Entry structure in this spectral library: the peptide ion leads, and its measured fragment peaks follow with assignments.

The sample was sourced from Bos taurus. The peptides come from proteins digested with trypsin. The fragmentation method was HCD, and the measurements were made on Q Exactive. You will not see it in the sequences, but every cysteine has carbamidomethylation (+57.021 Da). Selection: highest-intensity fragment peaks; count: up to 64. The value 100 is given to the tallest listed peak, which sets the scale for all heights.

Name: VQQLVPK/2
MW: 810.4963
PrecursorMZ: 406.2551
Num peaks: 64
147.113 38 y1
155.081 16
159.092 9
175.119 32
183.112 6
185.165 8
197.129 8
199.180 10
201.122 31
209.102 13
211.107 14 b2-NH3
217.203 11
217.230 19
223.108 12
225.098 7
226.119 8
226.154 15 y2-H2O
228.134 26 b2
242.150 13
244.165 100 y2
247.111 10
260.107 7
271.024 9
292.661 13
303.981 8
304.162 6
312.177 7
318.178 9
318.835 7
319.122 11
333.191 18
341.218 57 internal-QLV
343.234 11 y3
344.169 20
347.716 9
353.183 11
356.194 9 b3
362.167 10
379.523 6
379.689 8
383.214 20
384.218 29
417.246 9
421.207 9
441.219 10
453.202 18
456.317 11 y4
466.240 16
469.272 9 b4
477.748 10
487.257 8
550.273 21
563.281 13
566.367 8
567.350 11 y5-NH3
584.393 19
585.382 6
587.329 13
597.270 11
650.315 27
687.337 9
695.404 15 y6-NH3
712.437 15 y6
758.366 9
Probability: 99%

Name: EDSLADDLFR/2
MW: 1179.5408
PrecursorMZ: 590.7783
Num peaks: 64
141.102 11
147.113 26
159.092 13
169.133 11
173.129 20
175.119 21 y1
183.113 9
185.165 71
199.071 11
201.124 58
204.135 10
213.160 22
215.141 10
216.422 28
216.449 31
218.150 10
226.120 9
227.067 10 b2-H2O
229.119 20
233.131 23
233.166 11
235.109 10
243.095 11
246.181 14
249.124 9
261.127 12
303.979 12
314.100 15 b3-H2O
329.188 9
332.109 14 b3
356.178 28
381.177 14
399.188 17
405.211 8
427.182 16 b4-H2O
435.270 13 y3
471.296 15
490.250 12
513.314 19
550.300 26 y4
582.322 20
604.341 9
645.368 9
650.374 18
665.327 43 y5
697.318 16
709.368 12
736.360 100 y6
751.399 11
754.899 9
789.385 9
808.435 14
810.398 16
849.450 16 y7
852.457 28
936.488 24 y8
937.480 11
950.498 17
951.523 11
966.482 19
967.481 77
980.512 11
1066.547 14
1067.537 13
Probability: 99%

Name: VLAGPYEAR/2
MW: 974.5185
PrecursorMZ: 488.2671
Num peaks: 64
141.102 11
142.123 9
147.113 14
169.097 11
169.134 6
175.120 15 y1
181.061 6
183.113 6
185.165 24 a2
187.145 19
199.072 8
199.107 9
201.124 85
207.113 5
213.033 15
213.160 12 b2
215.139 13
216.306 13
216.332 6
227.067 7
227.103 14
229.118 12
235.108 6
244.167 5
247.076 13
256.129 5
288.203 15
293.172 7
294.183 5
303.989 5
373.186 5 y7-H2O^2
373.678 5 y7-NH3^2
382.191 95 y7^2
390.210 8
395.240 5
426.247 7
431.241 8
436.719 7
453.174 6
462.233 5
480.254 13
494.231 7
505.748 8
537.280 42
537.750 12
555.290 6
560.287 6
577.325 8
585.336 10
600.242 10
615.311 16
626.328 22
635.311 6 y5
666.323 27
692.337 8 y6
720.454 19
725.397 15
728.434 5
746.349 60 y7-NH3
748.380 8
749.367 5
763.375 100 y7
807.482 15
878.528 7
Probability: 95%